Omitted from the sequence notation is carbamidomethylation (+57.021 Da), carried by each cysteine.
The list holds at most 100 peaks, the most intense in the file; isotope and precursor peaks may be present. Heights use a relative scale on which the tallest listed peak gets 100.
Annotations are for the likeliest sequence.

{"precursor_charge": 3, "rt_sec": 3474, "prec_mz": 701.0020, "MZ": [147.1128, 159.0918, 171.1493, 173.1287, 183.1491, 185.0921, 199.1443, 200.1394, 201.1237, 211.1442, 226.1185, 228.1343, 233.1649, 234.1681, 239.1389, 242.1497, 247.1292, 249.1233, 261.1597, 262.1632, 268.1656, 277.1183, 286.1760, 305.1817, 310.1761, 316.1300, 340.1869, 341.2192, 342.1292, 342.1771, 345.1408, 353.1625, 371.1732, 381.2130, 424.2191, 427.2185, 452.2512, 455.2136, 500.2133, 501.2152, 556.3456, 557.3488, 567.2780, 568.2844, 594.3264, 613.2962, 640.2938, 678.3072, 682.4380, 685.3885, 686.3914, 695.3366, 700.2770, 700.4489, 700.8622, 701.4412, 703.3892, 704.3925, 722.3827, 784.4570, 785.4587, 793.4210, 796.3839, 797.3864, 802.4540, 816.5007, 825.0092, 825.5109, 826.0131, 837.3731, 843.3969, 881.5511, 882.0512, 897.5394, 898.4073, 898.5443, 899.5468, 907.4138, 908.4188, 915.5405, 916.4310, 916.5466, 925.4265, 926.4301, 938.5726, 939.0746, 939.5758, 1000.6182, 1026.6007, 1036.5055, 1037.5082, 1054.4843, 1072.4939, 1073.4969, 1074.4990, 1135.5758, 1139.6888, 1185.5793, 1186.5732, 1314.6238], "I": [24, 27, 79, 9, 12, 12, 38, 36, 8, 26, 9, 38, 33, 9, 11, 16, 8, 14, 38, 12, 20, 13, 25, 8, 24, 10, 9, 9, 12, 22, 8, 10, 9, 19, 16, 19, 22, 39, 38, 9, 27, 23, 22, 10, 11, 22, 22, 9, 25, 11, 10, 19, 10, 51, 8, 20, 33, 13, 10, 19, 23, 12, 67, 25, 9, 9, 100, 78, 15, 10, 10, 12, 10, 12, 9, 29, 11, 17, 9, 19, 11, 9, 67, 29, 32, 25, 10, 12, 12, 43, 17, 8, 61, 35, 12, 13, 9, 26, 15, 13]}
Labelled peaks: 147.1128: y1; 159.0918: immonium W; 171.1493: a2; 199.1443: b2; 268.1656: b3-H2O; 286.1760: b3; 310.1761: y2; 316.1300: int SMP; 345.1408: int TQD; 353.1625: int PSW-H2O; 371.1732: int PSW; 381.2130: y3; 452.2512: y4; 500.2133: int PSWE; 501.2152: int PSWE iso1; 567.2780: y5; 568.2844: y5 iso1; 613.2962: int PSWEL; 678.3072: y6-NH3; 695.3366: y6; 796.3839: y7; 797.3864: y7 iso1; 898.4073: b8-H2O; 907.4138: y8-H2O; 908.4188: y8-H2O iso1; 916.4310: b8; 925.4265: y8; 926.4301: y8 iso1; 1054.4843: y9-H2O; 1072.4939: y9; 1073.4969: y9 iso1; 1074.4990: y9 iso2; 1185.5793: y10; 1186.5732: y10 iso1; 1314.6238: y11
Sequence: VVSMPSWELFETQDAAYK, 0.99
Modifications: none
Chemical formula: C96H141N21O30S
Intensity explained: 40%
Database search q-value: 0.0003
Source protein: Transketolase (tktA, P73282)
Species: Synechocystis sp.
Precursor neutral mass: 2099.984 Da
Residues the ladder does not order: M4-W7

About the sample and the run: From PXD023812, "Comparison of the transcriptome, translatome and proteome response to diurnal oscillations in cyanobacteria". The sample comes from Synechocystis sp. PCC 6803 substr. GT-I. The study asks why oscillating transcription under day-night cycles does not translate into oscillating protein levels in cyanobacteria. Synechocystis sp. PCC 6803 was grown in a turbidostat photobioreactor under an artificial sinusoidal day-night light regime and sampled at five diurnal time points in duplicate. The runs are the shotgun proteomics layer of a transcriptome, translatome and proteome comparison. Experimental condition: strain: PCC 6803 substrain GT-I; material: cells; medium: BG-11; setting: turbidostat photobioreactor, artificial day-night light regime, 7% CO2. The sample was digested using trypsin. Fragmentation: HCD; instrument: Q Exactive HF.